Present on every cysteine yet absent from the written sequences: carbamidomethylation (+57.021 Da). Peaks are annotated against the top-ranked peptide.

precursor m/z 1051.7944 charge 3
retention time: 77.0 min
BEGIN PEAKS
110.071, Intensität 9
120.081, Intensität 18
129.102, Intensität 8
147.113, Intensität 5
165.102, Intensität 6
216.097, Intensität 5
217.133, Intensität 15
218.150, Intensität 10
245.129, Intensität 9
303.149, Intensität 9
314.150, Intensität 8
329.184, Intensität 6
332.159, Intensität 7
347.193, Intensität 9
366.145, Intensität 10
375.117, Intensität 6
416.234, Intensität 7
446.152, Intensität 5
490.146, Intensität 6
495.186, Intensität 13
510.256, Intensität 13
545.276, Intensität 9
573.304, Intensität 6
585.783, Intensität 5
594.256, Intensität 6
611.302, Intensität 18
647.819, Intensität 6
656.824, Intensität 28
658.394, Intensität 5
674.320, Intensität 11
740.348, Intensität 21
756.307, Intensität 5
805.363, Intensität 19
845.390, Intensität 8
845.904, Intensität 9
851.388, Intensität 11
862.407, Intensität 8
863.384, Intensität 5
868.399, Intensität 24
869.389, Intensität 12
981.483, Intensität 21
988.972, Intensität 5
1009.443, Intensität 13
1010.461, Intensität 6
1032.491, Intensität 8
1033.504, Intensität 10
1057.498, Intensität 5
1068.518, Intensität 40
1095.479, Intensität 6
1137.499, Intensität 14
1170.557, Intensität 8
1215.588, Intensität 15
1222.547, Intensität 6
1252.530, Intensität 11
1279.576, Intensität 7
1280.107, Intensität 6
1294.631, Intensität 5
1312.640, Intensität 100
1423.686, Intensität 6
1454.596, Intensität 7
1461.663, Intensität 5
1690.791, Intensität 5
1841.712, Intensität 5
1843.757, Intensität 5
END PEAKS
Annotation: 147.11: y1 | 218.15: y2 | 347.19: y3 | 510.26: y4 | 611.30: y5 | 740.35: y6 | 868.40: y7 | 981.48: y8 | 1068.52: y9 | 1215.59: y10 | 1312.64: y11 | 656.82: y11++ | 303.15: b2 | 416.23: b3 | 545.28: b4 | 674.32: b5 | 805.36: b6 | 1009.44: b8 | 1137.50: b9 | 1252.53: b10 | 1454.60: b12 | 756.31: b13++ | 1841.71: b16 | 129.10: y1-H2O | 329.18: y3-H2O | 851.39: y7-NH3 | 1294.63: y11-H2O | 647.82: y11-H2O++ | 1423.69: y12-NH3 | 216.10: SQ internal | 217.13: PF-CO internal | 245.13: PF internal | 314.15: PFS-H2O internal | 332.16: PFS internal | 375.12: DSDG internal | 446.15: QDSD internal | 573.30: PFSLQ internal | 120.08: imm F
Candidate peptides:
* CK[Methyl]LEEMGFQDSDGDSQPFSLQETYEAK	strong, 90%
Modifications: methylation on K2
Elemental formula: C134H201N33O51S2
Precursor mass error: +0.7 ppm
Matched intensity: 74%
Cleavages seen: 21 of 26
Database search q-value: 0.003
Neutral mass: 3152.361 Da
Residues whose order the peaks leave open: C1-K2, G7-F8, S11-D12, D14-Q16

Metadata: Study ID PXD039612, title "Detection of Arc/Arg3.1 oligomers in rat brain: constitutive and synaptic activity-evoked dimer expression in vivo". The material is from Rattus norvegicus. Digestion: trypsin. Spectra were acquired by HCD fragmentation; the instrument was Orbitrap Exploris 480.